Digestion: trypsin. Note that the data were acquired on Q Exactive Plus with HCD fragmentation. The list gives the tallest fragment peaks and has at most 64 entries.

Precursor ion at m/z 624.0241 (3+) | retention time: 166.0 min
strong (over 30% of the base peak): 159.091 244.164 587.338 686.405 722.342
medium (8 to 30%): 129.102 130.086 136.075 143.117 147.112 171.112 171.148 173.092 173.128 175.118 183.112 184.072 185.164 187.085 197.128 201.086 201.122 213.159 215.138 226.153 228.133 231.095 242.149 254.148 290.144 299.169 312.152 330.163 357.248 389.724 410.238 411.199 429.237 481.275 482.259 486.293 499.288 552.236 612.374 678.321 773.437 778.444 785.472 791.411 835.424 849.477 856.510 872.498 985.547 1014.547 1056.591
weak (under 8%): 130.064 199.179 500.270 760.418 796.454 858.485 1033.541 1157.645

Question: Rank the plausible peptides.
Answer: AGVASLLTTAEAVVTEIPK (0.99)

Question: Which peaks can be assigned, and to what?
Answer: 129.102: y1-18, 130.086: y1-17, 147.112: y1, 226.153: y2-18, 228.133: b3, 244.164: y2, 299.169: b4, 312.152: int VTE-18, 330.163: int VTE, 357.248: y3, 481.275: b6-18, 486.293: y4, 499.288: b6, 587.338: y5, 612.374: b7, 686.405: y6, 785.472: y7, 796.454: b9-18, 856.510: y8, 985.547: y9, 1014.547: b11, 1056.591: y10, 1157.645: y11